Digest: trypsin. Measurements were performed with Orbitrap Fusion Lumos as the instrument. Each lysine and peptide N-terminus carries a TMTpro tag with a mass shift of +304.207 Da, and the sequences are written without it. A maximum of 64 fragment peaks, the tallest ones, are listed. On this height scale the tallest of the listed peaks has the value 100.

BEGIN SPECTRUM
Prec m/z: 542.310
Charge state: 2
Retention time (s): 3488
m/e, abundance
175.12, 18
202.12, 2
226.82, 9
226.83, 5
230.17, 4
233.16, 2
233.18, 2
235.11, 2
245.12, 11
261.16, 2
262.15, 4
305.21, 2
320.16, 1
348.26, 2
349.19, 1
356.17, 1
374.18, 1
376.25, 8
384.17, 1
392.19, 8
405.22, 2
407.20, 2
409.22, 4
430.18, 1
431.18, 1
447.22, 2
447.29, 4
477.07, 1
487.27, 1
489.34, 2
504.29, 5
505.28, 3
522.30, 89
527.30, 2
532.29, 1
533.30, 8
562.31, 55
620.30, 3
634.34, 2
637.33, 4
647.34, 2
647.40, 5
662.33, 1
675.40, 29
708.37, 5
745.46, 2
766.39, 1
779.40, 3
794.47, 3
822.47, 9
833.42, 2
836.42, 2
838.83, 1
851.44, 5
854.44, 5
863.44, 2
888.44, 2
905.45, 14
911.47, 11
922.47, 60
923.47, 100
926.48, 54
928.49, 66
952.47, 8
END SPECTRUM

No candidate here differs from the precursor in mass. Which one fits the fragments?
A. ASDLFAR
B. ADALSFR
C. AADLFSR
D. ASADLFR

C, peptide AADLFSR. Matched b and y ions: 3 for A, 7 for B, 11 for C and 3 for D.

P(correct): 99%
Marked peaks: y4+ at 522.30; b3+ at 562.31; b4+ at 675.40; y1+ at 175.12; y2-NH3+ at 245.12; b5+ at 822.47; b1+ at 376.25; p-H2O++ at 533.30; y3-NH3+ at 392.19; y6+ at 708.37; y4-H2O+ at 504.29; a4+ at 647.40; b2+ at 447.29; y3+ at 409.22; y5+ at 637.33; y2+ at 262.15; y4-NH3+ at 505.28; y5-NH3+ at 620.30; a5+ at 794.47; a1+ at 348.26; LF-CO internal at 233.16; LF internal at 261.16; ADLF internal at 447.22; FS internal at 235.11; cleaved tag at 305.21